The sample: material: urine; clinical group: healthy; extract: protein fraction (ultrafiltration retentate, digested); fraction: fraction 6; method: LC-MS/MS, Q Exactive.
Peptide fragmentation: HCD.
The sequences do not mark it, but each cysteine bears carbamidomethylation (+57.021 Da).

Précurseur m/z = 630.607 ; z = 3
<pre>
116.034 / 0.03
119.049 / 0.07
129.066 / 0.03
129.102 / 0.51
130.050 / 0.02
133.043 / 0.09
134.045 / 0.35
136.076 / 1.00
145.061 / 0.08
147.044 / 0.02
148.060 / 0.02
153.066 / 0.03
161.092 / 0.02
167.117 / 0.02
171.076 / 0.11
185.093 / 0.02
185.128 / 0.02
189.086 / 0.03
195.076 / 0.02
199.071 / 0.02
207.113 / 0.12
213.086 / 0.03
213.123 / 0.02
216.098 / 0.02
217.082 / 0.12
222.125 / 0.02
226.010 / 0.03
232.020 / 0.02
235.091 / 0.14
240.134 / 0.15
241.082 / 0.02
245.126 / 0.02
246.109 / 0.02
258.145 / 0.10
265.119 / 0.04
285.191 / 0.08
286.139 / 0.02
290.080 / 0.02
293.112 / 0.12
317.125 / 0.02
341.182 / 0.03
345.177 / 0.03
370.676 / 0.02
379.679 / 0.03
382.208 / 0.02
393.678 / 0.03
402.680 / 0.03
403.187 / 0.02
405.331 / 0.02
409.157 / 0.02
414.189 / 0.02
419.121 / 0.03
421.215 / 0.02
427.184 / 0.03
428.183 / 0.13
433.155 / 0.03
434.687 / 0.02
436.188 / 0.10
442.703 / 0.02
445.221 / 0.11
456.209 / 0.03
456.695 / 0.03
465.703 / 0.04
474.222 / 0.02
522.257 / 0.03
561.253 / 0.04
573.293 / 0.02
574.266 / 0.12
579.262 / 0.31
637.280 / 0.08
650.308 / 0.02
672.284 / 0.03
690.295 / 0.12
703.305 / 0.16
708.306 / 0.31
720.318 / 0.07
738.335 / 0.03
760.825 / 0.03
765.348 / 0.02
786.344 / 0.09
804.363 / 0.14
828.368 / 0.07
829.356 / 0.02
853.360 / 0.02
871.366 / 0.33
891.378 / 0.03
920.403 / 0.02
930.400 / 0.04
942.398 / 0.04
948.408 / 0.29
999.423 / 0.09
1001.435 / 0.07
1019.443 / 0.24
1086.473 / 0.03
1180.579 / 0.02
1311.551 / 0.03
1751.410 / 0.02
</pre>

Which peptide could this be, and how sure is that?
KGVCEETSGAYEKTDTD 99%

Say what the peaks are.
y1 (134.045), y2 (235.091), y5 (579.262), y6 (708.306), y7 (871.366), y7++ (436.188), y8 (942.398), y9 (999.423), b3 (285.191), b4 (445.221), b5 (574.266), b6 (703.305), b7 (804.363), b7++ (402.680), b8 (891.378), b9 (948.408), b10 (1019.443), b12 (1311.551), b13++ (720.318), b15++ (828.368), y1-H2O (116.034), y2-H2O (217.082), y4-H2O (433.155), y5-H2O (561.253), y6-H2O (690.295), y7-H2O (853.360), y7-H2O++ (427.184), b7-H2O (786.344), b7-H2O++ (393.678), b9-H2O (930.400), b9-H2O++ (465.703), b10-H2O (1001.435), int GA (129.066), int SG (145.061), int TS-CO (161.092), int TS-H2O (171.076), int TS (189.086), int SGA (216.098), int EK-H2O (240.134), int TSG (246.109), int EK (258.145), int YE-CO (265.119), int CE (290.080), int YE (293.112), int GVC (317.125), int KTD (345.177), int CEE (419.121), int EKTD (474.222), int YEKT (522.257), immonium C(cam) (133.043), immonium Y (136.076)

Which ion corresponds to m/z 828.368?
Ion: b15++. m/z: 828.368. Corresponds to the first 15 residues (KGVCEETSGAYEKTD), charge 2+.

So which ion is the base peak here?
The ion immonium Y accounts for m/z 136.076: the immonium ion of tyrosine.